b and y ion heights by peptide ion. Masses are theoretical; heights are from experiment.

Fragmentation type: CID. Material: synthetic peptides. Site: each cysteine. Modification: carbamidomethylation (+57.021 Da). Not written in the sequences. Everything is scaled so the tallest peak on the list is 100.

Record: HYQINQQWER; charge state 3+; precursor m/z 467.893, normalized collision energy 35
  175.119 | 5 <y(1)+>
  245.624 | 3 <y(3)++>
  271.640 | 6 <b(4)++>
  301.130 | 2 <b(2)+>
  304.162 | 10 <y(2)+>
  309.653 | 4 <y(4)++>
  328.661 | 15 <b(5)++>
  373.683 | 8 <y(5)++>
  392.690 | 34 <b(6)++>
  429.188 | 13 <b(3)+>
  430.704 | 11 <y(6)++>
  456.720 | 100 <b(7)++>
  487.246 | 3 <y(7)++>
  490.241 | 40 <y(3)+>
  542.272 | 16 <b(4)+>
  549.759 | 9 <b(8)++>
  614.281 | 6 <b(9)++>
  618.299 | 18 <y(4)+>
  656.315 | 11 <b(5)+>
  746.358 | 9 <y(5)+>
  784.374 | 2 <b(6)+>
  860.401 | 2 <y(6)+>
  912.432 | 3 <b(7)+>

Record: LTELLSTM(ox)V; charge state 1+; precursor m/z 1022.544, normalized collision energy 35
  344.182 | 18 <b(3)+>
  366.169 | 10 <y(3)+>
  453.201 | 28 <y(4)+>
  457.266 | 30 <b(4)+>
  566.285 | 39 <y(5)+>
  570.350 | 69 <b(5)+>
  657.382 | 19 <b(6)+>
  679.370 | 33 <y(6)+>
  758.429 | 31 <b(7)+>
  808.412 | 17 <y(7)+>
  905.465 | 100 <b(8)+>
  909.460 | 2 <y(8)+>

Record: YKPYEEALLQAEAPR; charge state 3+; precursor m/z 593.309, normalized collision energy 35
  175.119 | 2 <y(1)+>
  272.172 | 29 <y(2)+>
  292.166 | 15 <b(2)+>
  336.177 | 11 <y(6)++>
  343.209 | 46 <y(3)+>
  392.719 | 16 <y(7)++>
  405.687 | 8 <b(6)++>
  441.206 | 8 <b(7)++>
  449.261 | 4 <y(8)++>
  472.251 | 77 <y(4)+>
  484.780 | 3 <y(9)++>
  497.748 | 21 <b(8)++>
  543.289 | 100 <y(5)+>
  549.301 | 1 <y(10)++>
  552.282 | 1 <b(4)+>
  554.290 | 24 <b(9)++>
  618.319 | 48 <b(10)++>
  653.838 | 37 <b(11)++>
  671.347 | 86 <y(6)+>
  681.324 | 4 <b(5)+>
  718.359 | 69 <b(12)++>
  743.880 | 29 <y(13)++>
  753.877 | 26 <b(13)++>
  784.431 | 19 <y(7)+>
  802.404 | 1 <b(14)++>
  810.367 | 5 <b(6)+>
  881.404 | 11 <b(7)+>
  897.515 | 3 <y(8)+>
  994.488 | 27 <b(8)+>
  1107.572 | 21 <b(9)+>
  1235.631 | 2 <b(10)+>